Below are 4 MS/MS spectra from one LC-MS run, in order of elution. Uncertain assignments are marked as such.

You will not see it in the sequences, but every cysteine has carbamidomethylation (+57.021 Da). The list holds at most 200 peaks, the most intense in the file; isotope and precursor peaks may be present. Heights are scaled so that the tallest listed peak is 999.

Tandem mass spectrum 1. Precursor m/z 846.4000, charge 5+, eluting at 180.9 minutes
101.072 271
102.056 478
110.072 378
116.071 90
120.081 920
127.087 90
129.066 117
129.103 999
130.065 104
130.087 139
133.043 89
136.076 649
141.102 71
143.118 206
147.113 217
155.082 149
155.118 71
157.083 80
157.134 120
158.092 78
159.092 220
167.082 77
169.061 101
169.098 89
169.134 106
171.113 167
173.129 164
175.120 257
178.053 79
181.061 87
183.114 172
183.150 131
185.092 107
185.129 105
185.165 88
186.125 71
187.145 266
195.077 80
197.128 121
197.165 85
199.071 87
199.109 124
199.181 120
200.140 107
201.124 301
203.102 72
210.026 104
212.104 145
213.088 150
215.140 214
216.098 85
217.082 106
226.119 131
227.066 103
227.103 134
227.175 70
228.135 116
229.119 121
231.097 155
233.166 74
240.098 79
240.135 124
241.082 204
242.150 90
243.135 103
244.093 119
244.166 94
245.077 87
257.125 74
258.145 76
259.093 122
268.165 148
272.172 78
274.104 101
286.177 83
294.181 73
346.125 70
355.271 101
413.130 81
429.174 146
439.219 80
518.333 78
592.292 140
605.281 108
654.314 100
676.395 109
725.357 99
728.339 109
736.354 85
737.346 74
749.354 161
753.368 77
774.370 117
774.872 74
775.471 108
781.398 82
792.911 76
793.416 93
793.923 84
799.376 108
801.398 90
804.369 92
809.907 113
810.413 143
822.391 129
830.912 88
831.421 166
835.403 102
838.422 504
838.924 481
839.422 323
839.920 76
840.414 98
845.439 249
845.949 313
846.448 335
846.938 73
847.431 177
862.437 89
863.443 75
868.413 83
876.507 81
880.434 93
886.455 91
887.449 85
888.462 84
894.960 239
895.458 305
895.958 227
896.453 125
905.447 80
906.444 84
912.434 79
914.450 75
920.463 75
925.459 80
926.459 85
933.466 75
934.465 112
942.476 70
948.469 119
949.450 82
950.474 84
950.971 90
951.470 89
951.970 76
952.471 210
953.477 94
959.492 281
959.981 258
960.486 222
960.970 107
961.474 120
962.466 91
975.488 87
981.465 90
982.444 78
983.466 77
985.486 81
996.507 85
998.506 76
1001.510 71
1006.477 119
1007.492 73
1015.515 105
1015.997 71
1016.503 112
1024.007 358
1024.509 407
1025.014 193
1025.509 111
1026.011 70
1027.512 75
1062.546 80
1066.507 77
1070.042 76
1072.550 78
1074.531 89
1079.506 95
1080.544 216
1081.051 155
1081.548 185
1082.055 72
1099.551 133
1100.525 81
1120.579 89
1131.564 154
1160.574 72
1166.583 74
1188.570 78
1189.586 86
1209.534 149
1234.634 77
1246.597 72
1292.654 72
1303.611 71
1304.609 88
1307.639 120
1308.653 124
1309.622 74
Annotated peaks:
y(1) 147.113
y(4) 592.292
y(6) 804.369
y(12)^2+ 781.398
y(13)^2+ 809.907
y(14)^2+ 838.422
y(15)^2+ 894.960
y(16)^2+ 959.492
y(17)^2+ 1024.007
y(18)^2+ 1080.544
y(20)^2+ 1188.570
y(22)^2+ 1303.611
y(23)^3+ 912.434
b(3) 355.271
b(4) 518.333
b(6) 676.395
b(7) 775.471
b(8) 876.507
b(10) 1120.579
b(11) 1234.634
b(34)^3+ 1307.639
y(1)-18 129.103
y(1)-17 130.087
y(13)-17^2+ 801.398
y(15)-17^2+ 886.455
y(16)-18^2+ 950.474
b(3)-18^2+ 169.134
int(LGG) 228.135
int(GTV-18) 240.135
int(GTV) 258.145
int(TED) 346.125
immonium Q 101.072
immonium E 102.056
immonium F 120.081
immonium C(cam) 133.043
immonium Y 136.076
y(13)^2+ 13C 810.413
y(14)^2+ 13C 838.924
y(14)^2+ 13C2 839.422
y(14)^2+ 13C3 839.920
y(15)^2+ 13C 895.458
y(15)^2+ 13C2 895.958
y(15)^2+ 13C3 896.453
y(16)-18^2+ 13C 950.971
y(16)-18^2+ 13C2 951.470
y(16)-18^2+ 13C3 951.970
y(17)^2+ 13C 1024.509
y(17)^2+ 13C2 1025.014
y(17)^2+ 13C3 1025.509
y(18)^2+ 13C 1081.051
y(18)^2+ 13C2 1081.548
y(18)^2+ 13C3 1082.055
First choice: KLIYGTVTEDNEEEDDDTLEELGGLFRVNQPDRECK with an M+1 precursor
ID confidence: high
Could also be: nothing close
Modified residues: only the fixed ones
Source protein: Ribosome biogenesis protein BMS1 homolog (BMS1, Q14692)

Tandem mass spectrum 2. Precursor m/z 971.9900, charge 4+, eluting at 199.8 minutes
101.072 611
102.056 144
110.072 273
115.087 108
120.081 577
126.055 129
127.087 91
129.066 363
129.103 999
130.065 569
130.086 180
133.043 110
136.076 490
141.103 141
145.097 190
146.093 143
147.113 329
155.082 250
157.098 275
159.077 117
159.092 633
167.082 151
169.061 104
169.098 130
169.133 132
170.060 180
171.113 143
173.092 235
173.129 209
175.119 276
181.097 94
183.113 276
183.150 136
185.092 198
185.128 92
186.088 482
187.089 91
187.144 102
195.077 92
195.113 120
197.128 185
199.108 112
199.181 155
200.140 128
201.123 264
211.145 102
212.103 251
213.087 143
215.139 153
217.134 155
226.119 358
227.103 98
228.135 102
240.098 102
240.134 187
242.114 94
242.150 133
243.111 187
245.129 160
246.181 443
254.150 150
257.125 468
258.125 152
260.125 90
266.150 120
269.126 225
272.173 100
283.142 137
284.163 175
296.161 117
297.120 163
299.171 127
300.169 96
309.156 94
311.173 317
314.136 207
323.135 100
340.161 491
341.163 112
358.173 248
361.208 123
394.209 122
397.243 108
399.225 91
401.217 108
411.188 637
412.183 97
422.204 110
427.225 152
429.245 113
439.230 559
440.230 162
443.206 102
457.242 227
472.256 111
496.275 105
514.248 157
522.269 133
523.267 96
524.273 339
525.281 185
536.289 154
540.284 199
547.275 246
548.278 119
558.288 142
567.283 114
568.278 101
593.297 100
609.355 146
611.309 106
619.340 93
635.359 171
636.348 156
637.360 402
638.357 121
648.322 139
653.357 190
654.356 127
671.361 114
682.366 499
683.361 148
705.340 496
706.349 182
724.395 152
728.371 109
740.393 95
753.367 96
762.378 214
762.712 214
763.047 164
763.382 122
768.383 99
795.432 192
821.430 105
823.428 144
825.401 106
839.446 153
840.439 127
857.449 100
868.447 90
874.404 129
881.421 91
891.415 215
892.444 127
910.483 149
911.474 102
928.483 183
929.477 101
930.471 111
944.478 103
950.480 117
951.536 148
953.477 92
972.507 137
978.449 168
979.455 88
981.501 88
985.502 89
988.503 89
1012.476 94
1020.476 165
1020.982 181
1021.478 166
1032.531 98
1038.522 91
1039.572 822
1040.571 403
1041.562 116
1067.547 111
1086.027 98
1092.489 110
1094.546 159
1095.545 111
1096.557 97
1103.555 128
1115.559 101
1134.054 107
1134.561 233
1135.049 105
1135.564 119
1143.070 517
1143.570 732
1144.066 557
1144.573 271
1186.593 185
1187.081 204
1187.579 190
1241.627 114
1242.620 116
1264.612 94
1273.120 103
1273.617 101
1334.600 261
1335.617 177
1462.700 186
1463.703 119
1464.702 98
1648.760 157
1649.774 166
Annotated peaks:
y(1) 147.113
y(2) 246.181
y(3) 361.208
y(5) 547.275
y(6) 648.322
y(7) 705.340
y(8) 891.415
y(9) 978.449
y(10) 1092.489
y(12) 1334.600
y(13) 1462.700
y(14) 1648.760
y(15)^2+ 881.421
y(19)^2+ 1094.546
y(20)^2+ 1143.070
y(20)^3+ 762.378
y(21)^2+ 1186.593
b(2) 129.066
b(3) 257.125
b(4) 358.173
b(5) 457.242
b(6) 558.288
b(7) 671.361
b(8) 857.449
b(9) 928.483
b(13) 1241.627
y(1)-18 129.103
y(1)-17 130.086
y(8)-17 874.404
y(19)-17^2+ 1086.027
y(20)-18^2+ 1134.054
y(20)-17^2+ 1134.561
b(3)-17 240.098
b(4)-18 340.161
b(5)-18 439.230
b(6)-18 540.284
b(7)-18 653.357
b(8)-18 839.446
b(8)-17 840.439
b(9)-18 910.483
b(9)-17 911.474
b(10)-18 981.501
a(2) 101.072
a(5) 429.245
int(AGV) 228.135
int(TAS-18) 242.114
int(NAG) 243.111
int(TAS) 260.125
int(PPT) 296.161
int(PTD) 314.136
int(TIW) 401.217
int(PPTD) 411.188
int(WAAN) 443.206
int(TIWA) 472.256
int(PPTDL) 524.273
int(PPTDLI) 637.360
immonium E 102.056
immonium W 159.092
b(4)-18 13C 341.163
b(5)-18 13C 440.230
int(PPTDL) 13C 525.281
y(5) 13C 548.278
b(7)-18 13C 654.356
y(7) 13C 706.349
y(20)^3+ 13C 762.712
y(20)^3+ 13C2 763.047
y(20)^3+ 13C3 763.382
y(9) 13C 979.455
y(20)^2+ 13C 1143.570
y(20)^2+ 13C2 1144.066
y(20)^2+ 13C3 1144.573
b(13) 13C 1242.620
y(13) 13C 1463.703
y(13) 13C2 1464.702
y(14) 13C 1649.774
First choice: AGQTVTIWAANAGVTASPPTDLIWKNQNSWGTGEDVK with an M+1 precursor
ID confidence: high
Could also be: nothing close
Modified residues: none
Source protein: Lamin-B1 (LMNB1, P20700)

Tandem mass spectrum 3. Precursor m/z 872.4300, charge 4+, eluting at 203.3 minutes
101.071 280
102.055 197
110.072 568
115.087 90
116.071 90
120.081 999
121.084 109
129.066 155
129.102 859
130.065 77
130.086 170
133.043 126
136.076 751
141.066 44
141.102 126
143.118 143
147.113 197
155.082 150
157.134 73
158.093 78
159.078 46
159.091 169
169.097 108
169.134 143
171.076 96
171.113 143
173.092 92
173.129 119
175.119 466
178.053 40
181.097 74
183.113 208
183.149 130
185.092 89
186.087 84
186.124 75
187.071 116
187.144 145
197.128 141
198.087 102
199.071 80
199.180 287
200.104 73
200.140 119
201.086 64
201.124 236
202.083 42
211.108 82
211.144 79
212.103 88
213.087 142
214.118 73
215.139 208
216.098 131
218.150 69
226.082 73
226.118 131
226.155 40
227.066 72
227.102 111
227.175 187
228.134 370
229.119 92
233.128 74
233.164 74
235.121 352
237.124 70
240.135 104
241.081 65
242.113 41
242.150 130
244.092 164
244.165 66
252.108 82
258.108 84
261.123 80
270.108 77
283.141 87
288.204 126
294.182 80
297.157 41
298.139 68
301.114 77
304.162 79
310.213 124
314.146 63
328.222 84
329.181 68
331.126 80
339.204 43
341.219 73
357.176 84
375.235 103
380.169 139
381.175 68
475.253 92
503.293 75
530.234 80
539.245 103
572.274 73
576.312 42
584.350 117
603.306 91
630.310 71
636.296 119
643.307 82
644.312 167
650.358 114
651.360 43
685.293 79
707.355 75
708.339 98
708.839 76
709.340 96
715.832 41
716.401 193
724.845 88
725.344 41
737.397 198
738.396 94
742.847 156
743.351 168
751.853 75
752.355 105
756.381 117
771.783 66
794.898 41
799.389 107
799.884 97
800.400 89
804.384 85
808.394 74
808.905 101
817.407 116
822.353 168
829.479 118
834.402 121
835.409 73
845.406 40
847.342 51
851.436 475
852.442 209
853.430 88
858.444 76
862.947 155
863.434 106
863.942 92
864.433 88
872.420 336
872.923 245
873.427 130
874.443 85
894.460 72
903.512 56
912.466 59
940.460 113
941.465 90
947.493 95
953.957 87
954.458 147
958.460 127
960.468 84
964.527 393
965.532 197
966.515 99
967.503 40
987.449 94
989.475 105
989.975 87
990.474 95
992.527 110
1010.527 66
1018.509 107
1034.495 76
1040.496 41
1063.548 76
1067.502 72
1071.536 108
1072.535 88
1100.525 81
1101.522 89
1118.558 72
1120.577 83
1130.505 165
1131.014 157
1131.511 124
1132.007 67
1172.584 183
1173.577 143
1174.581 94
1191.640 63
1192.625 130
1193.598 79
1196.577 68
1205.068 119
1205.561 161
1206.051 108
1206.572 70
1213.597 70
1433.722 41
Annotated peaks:
y(1) 175.119
y(2) 288.204
y(3) 375.235
y(4) 503.293
y(5) 650.358
y(6) 737.397
y(7) 851.436
y(8) 964.527
y(10) 1192.625
y(17)^2+ 992.527
b(5) 685.293
b(6) 822.353
b(9)^2+ 539.245
b(11)^2+ 644.312
b(12)^2+ 708.339
b(13)^2+ 751.853
b(14)^2+ 808.394
b(16)^2+ 953.957
b(16)^3+ 636.296
b(17)^2+ 989.475
b(21)^2+ 1205.068
y(1)-17 158.093
y(7)-17 834.402
y(8)-17 947.493
y(15)-18^2+ 862.947
b(9)-18^2+ 530.234
b(13)-18^2+ 742.847
b(13)-17^2+ 743.351
b(14)-18^2+ 799.389
b(15)-18^2+ 863.434
int(IQS) 329.181
int(SQD) 331.126
int(PIQ) 339.204
int(IIN) 341.219
int(QDI) 357.176
immonium Q 101.071
immonium H 110.072
immonium F 120.081
immonium Y 136.076
immonium F 13C 121.084
y(5) 13C 651.360
b(12)^2+ 13C 708.839
b(12)^2+ 13C2 709.340
y(6) 13C 738.396
b(13)^2+ 13C 752.355
b(14)-18^2+ 13C 799.884
y(7)-17 13C 835.409
y(7) 13C 852.442
b(15)-18^2+ 13C 863.942
b(16)^2+ 13C 954.458
y(8) 13C 965.532
b(17)^2+ 13C 989.975
b(17)^2+ 13C2 990.474
b(21)^2+ 13C 1205.561
First choice: SDRYYHGPTPIQSLQYATSQDIINSFQSIR with an M+1 precursor
ID confidence: low
Could also be: SDRYYHGPTPIQSLQYATSQ[+0.9840]DIINSFQSIR [very low]
The extra dalton could be deamidation or an isotope peak.
Source protein: General transcription factor IIH subunit 1 (GTF2H1, P32780)

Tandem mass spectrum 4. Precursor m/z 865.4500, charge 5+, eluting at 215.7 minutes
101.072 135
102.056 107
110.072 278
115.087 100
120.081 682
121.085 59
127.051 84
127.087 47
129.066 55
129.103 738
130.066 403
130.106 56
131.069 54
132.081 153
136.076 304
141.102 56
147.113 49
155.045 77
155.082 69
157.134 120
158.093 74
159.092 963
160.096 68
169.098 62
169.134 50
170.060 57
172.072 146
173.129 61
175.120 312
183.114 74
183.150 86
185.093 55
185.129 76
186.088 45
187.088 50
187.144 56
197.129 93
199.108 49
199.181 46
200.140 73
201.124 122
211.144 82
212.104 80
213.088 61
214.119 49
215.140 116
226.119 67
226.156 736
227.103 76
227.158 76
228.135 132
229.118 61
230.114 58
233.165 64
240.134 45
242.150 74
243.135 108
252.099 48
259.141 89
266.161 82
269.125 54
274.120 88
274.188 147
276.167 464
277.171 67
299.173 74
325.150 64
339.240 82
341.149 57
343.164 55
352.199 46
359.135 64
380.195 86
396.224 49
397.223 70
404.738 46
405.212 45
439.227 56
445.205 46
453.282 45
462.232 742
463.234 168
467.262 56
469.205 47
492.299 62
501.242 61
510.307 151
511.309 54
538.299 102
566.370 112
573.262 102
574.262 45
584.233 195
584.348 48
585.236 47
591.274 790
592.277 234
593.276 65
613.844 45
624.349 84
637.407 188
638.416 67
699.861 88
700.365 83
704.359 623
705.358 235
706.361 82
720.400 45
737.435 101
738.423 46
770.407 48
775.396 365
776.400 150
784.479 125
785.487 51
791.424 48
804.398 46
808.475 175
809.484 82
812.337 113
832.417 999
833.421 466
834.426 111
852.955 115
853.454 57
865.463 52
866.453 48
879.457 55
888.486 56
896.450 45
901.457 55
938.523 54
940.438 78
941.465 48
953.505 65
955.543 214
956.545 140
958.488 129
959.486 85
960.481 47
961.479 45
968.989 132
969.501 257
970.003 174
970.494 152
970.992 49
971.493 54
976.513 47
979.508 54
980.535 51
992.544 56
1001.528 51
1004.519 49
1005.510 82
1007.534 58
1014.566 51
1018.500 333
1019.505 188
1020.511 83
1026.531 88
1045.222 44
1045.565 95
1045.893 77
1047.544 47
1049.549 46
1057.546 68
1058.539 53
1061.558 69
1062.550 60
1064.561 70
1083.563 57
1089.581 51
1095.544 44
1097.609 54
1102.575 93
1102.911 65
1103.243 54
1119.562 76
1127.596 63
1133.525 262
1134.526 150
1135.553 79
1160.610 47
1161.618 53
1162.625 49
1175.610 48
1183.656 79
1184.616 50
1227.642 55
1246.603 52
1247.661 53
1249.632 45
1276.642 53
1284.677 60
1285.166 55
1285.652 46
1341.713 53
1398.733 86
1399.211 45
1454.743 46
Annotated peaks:
y(1) 175.120
y(2) 276.167
y(3) 405.212
y(4) 462.232
y(5) 591.274
y(6) 704.359
y(7) 775.396
y(8) 832.417
y(9) 1018.500
y(10) 1133.525
y(11) 1246.603
b(2) 172.072
b(3) 269.125
b(4) 397.223
b(5) 510.307
b(6) 624.349
b(7) 737.435
b(8) 808.475
b(8)^2+ 404.738
b(9) 955.543
y(1)-17 158.093
y(2)-17 259.141
y(4)-17 445.205
y(5)-18 573.262
y(9)-17^2+ 501.242
y(19)-18^2+ 1095.544
b(2)-17 155.045
b(3)-17 252.099
b(4)-17 380.195
b(5)-18 492.299
b(7)-17 720.400
b(8)-17^2+ 396.224
int(GA) 129.066
int(PA-28) 141.102
int(LA-28) 157.134
int(PA) 169.098
int(LA) 185.129
int(AN) 186.088
int(PE-28) 199.108
int(LN-28) 200.140
int(DI-28) 201.124
int(NP) 212.104
int(LE-28) 215.140
int(PK) 226.156
int(PE) 227.103
int(LN) 228.135
int(DI) 229.118
int(GAL) 242.150
int(LE) 243.135
int(HK) 266.161
int(NLA) 299.173
int(PKL) 339.240
int(PEN) 341.149
int(DWG) 359.135
int(NPKL) 453.282
int(PENQ) 469.205
int(PKLNL) 566.370
int(PENQD) 584.233
int(PKLNLA) 637.407
immonium Q 101.072
immonium E 102.056
immonium H 110.072
immonium F 120.081
immonium Y 136.076
immonium W 159.092
immonium F 13C 121.085
immonium W 13C 160.096
int(PK) 13C 227.158
y(2) 13C 277.171
y(4) 13C 463.234
b(5) 13C 511.309
y(5)-18 13C 574.262
int(PENQD) 13C 585.236
y(5) 13C 592.277
y(5) 13C2 593.276
int(PKLNLA) 13C 638.416
y(6) 13C 705.358
y(6) 13C2 706.361
y(7) 13C 776.400
b(8) 13C 809.484
y(8) 13C 833.421
y(8) 13C2 834.426
b(9) 13C 956.545
y(9) 13C 1019.505
y(9) 13C2 1020.511
y(10) 13C 1134.526
First choice: GNPKLNLAFIANLFNRYPALHKPENQDIDWGALEGETR with an M+1 precursor
ID confidence: high
Could also be: nothing close
Modified residues: none
Source protein: Plastin-2 (LCP1, P13796)
Likely also present: AAAAATVVPPMVGGPPFVGPVGFGPGDR (3+), giving b(3) 214.119, y(8) 804.398, y(9) 901.457, y(11) 1057.546

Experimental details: The sample was sourced from Homo sapiens. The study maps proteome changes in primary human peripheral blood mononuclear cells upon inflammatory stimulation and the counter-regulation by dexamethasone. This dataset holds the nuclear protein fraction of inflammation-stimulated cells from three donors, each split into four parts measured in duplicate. Sample details: material: peripheral blood mononuclear cells; treatment: inflammatory stimulation; extract: nuclear proteins; method: Q Exactive LC-MS/MS. For digestion, trypsin was used. Fragment ions were generated by HCD.